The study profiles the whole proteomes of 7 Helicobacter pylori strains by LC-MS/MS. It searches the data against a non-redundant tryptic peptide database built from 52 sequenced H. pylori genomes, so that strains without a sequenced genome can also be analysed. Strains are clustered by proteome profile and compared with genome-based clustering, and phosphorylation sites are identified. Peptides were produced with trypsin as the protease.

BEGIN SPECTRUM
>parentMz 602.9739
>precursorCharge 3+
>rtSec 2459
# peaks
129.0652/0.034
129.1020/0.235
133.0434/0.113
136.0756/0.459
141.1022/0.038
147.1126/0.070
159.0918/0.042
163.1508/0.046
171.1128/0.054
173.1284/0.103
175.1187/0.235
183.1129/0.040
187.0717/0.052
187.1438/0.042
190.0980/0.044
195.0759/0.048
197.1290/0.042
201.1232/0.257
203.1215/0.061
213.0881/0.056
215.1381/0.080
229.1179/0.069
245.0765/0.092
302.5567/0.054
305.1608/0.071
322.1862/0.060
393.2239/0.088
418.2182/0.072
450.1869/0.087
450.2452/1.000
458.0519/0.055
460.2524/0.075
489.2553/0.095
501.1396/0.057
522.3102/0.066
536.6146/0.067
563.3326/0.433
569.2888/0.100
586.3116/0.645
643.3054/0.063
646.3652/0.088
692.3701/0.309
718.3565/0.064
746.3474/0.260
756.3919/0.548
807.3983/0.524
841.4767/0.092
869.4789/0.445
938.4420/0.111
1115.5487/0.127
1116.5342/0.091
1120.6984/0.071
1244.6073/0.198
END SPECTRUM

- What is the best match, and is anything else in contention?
  VEEREILMDELGAFR (confidence 99%)

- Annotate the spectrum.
  y4 450.2452; b6 756.3919; y7 807.3983; b7 869.4789; y5 563.3326; y6 692.3701; a2 201.1232; y1 175.1187; b9 1115.5487; y8 938.4420; a7 841.4767; int DE 245.0765; b9 13C 1116.5342; y3 393.2239; y2-NH3 305.1608; b2 229.1179; b5 643.3054; y2 322.1862; int LG 171.1128; int GA 129.0652